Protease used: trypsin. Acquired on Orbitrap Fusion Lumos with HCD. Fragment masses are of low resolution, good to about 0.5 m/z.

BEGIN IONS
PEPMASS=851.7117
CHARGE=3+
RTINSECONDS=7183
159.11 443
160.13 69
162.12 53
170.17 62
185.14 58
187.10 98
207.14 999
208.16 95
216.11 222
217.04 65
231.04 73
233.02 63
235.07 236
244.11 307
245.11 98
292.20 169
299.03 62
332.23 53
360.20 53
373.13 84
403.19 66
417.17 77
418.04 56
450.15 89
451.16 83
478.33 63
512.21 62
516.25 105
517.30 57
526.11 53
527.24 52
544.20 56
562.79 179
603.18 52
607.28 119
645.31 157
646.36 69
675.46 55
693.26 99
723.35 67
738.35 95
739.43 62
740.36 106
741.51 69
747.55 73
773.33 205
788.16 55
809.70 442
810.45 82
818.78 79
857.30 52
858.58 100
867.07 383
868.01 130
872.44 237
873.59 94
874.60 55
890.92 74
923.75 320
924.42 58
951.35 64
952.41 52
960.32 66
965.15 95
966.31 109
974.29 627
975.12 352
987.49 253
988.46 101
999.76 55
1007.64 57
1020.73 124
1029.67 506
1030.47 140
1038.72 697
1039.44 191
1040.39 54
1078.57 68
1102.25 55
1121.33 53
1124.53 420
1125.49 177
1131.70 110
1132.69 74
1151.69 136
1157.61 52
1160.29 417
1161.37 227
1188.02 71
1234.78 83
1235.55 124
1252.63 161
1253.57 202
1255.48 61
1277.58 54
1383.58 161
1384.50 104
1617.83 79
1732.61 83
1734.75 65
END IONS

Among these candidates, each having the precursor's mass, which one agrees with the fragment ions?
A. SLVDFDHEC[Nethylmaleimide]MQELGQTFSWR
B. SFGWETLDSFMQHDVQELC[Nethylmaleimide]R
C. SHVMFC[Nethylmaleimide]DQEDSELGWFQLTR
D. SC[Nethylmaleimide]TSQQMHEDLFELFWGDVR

Option B: SFGWETLDSFMQHDVQELC[Nethylmaleimide]R. Matches (b and y ions) = 0 for A, 24 for B, 5 for C and 4 for D.

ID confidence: 99%
Annotation: 159.11 = imm(W) | 207.14 = a2 | 235.07 = b2 | 292.20 = b3 | 403.19 = y2 | 478.33 = b4 | 516.25 = y3 | 562.79 = y8^2 | 607.28 = b5 | 645.31 = y4 | 646.36 = y4 13C | 773.33 = y5 | 809.70 = y12^2 | 867.07 = y13^2 | 872.44 = y6 | 873.59 = y6 13C | 890.92 = b15^2 | 923.75 = y14^2 | 965.15 = y15-H2O^2 | 974.29 = y15^2 | 987.49 = y7 | 988.46 = y7 13C | 1029.67 = y16-H2O^2 | 1038.72 = y16^2 | 1124.53 = y8 | 1125.49 = y8 13C | 1131.70 = y17^2 | 1160.29 = y18^2 | 1235.55 = y9-NH3 | 1252.63 = y9 | 1383.58 = y10 | 1384.50 = y10 13C | 1617.83 = y12 | 1732.61 = y13